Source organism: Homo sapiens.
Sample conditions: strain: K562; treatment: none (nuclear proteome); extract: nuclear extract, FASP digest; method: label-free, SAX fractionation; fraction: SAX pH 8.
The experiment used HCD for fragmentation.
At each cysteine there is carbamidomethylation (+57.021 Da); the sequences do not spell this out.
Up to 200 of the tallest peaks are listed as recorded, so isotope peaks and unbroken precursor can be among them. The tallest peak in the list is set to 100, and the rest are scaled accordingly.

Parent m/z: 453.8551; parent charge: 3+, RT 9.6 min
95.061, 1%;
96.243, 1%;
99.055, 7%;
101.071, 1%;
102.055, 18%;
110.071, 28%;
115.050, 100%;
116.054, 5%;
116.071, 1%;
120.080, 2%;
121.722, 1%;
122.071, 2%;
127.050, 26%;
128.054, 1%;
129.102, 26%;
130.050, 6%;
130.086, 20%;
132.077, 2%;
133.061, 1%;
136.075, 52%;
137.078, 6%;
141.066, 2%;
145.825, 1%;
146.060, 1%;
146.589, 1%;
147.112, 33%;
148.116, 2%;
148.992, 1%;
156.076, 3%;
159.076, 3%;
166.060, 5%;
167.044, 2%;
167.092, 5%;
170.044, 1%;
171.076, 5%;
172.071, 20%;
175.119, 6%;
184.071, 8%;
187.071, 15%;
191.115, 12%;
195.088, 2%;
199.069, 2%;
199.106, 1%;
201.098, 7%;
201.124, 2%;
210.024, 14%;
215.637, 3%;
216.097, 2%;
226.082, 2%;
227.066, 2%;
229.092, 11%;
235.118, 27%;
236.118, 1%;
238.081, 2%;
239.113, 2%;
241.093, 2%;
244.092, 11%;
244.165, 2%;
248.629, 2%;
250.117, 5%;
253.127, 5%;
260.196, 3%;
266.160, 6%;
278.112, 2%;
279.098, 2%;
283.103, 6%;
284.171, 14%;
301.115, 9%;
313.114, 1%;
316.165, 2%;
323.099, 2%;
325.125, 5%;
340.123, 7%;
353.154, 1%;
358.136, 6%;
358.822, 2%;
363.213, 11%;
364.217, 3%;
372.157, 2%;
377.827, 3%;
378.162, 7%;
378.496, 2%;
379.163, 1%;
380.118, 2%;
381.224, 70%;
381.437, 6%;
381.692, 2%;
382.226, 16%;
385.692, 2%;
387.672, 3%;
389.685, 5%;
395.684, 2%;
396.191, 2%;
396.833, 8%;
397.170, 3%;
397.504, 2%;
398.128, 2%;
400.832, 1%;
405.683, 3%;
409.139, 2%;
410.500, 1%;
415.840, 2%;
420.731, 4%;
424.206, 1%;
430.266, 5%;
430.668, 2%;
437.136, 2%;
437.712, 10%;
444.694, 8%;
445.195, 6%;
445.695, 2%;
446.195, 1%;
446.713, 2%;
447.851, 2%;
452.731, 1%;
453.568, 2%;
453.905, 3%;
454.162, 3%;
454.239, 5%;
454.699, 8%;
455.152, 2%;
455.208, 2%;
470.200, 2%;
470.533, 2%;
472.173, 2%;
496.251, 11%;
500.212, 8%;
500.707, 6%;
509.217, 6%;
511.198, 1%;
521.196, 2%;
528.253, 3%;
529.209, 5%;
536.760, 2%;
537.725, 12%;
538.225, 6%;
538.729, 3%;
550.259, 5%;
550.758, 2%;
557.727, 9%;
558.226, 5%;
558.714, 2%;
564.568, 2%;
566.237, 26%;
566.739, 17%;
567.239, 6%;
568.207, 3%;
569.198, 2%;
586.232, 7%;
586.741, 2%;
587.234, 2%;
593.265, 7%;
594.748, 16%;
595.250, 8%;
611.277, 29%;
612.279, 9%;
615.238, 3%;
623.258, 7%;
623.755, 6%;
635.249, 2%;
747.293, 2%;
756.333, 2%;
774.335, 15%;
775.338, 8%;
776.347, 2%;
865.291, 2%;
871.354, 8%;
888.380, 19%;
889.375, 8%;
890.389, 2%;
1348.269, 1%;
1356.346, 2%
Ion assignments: 102.055: E immonium, 110.071: H immonium, 115.050: b2+, 116.054: b2+ isotope, 129.102: y1-H2O+, 130.086: y1-NH3+, 136.075: Y immonium, 137.078: Y immonium isotope, 147.112: y1+, 148.116: y1+ isotope, 159.076: int(GE-CO), 172.071: b3+, 187.071: int(GE), 191.115: y3++, 201.098: a4+, 216.097: int(EN-CO), 226.082: int(EN-H2O), 229.092: b4+, 235.118: int(PH), 244.092: int(EN), 248.629: y4++, 250.117: int(NY-CO), 266.160: y2-H2O+, 278.112: int(NY), 279.098: int(YD), 283.103: int(GEN-H2O), 284.171: y2+, 301.115: int(GEN), 325.125: b6-H2O+, 358.136: int(GGEN), 363.213: y3-H2O+, 364.217: y3-H2O+ isotope, 381.224: y3+, 382.226: y3+ isotope, 387.672: y6++, 396.833: y11+++, 397.170: y11+++ isotope, 397.504: y11+++ 2nd isotope, 415.840: y12+++, 444.694: y7++, 445.195: y7++ isotope, 445.695: y7++ 2nd isotope, 446.195: y7++ 3rd isotope, 447.851: parent-H2O+++, 472.173: b7+, 496.251: y4+, 500.212: y8-H2O++, 500.707: y8-NH3++, 509.217: y8++, 529.209: y9-NH3++, 537.725: y9++, 538.225: y9++ isotope, 538.729: y9++ 2nd isotope, 557.727: y10-NH3++, 558.226: y10-NH3++ isotope, 566.237: y10++, 566.739: y10++ isotope, 567.239: y10++ 2nd isotope, 568.207: b8-H2O+, 569.198: b8-NH3+, 586.232: y11-NH3++, 593.265: y5-H2O+, 594.748: y11++, 595.250: y11++ isotope, 611.277: y5+, 612.279: y5+ isotope, 623.258: y12++, 623.755: y12++ isotope, 756.333: y6-H2O+, 774.335: y6+, 775.338: y6+ isotope, 776.347: y6+ 2nd isotope, 871.354: y7-NH3+, 888.380: y7+
Peptide call: GGGGGGENYDDPHK
Reliability: almost certain, 99%
Runners-up: nothing close
PTMs: none | Share of listed intensity explained: 74% | Bond coverage: 12 of 13 | Source protein: Heterogeneous nuclear ribonucleoprotein L (HNRNPL, P14866)